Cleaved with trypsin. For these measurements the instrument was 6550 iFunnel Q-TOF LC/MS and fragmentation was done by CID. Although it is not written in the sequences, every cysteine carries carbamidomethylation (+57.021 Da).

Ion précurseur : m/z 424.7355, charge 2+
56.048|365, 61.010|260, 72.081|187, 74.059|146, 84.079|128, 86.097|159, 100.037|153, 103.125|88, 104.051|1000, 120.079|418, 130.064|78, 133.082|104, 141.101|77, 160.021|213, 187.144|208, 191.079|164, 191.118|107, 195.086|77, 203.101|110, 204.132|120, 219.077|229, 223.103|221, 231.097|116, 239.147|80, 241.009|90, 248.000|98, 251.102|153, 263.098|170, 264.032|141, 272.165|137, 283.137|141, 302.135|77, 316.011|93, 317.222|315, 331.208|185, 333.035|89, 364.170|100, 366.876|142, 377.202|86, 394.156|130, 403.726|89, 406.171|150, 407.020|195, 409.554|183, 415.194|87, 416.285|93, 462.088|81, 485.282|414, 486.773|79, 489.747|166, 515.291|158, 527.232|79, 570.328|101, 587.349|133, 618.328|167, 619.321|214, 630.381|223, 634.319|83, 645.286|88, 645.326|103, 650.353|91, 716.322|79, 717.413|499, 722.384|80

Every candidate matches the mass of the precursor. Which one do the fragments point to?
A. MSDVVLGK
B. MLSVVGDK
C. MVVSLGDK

A.

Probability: 90%
Fragment annotation: {"y2 +GK": 204.132, "y3 +L": 317.222, "y4 +V": 416.285, "y6 +DV": 630.381, "y7 +S": 717.413, "b2 +MS": 219.077, "b6": 645.326, "int. SDV": 302.135, "V immonium": 72.081, "K-NH3 immonium": 84.079, "L/I immonium": 86.097, "M immonium": 104.051}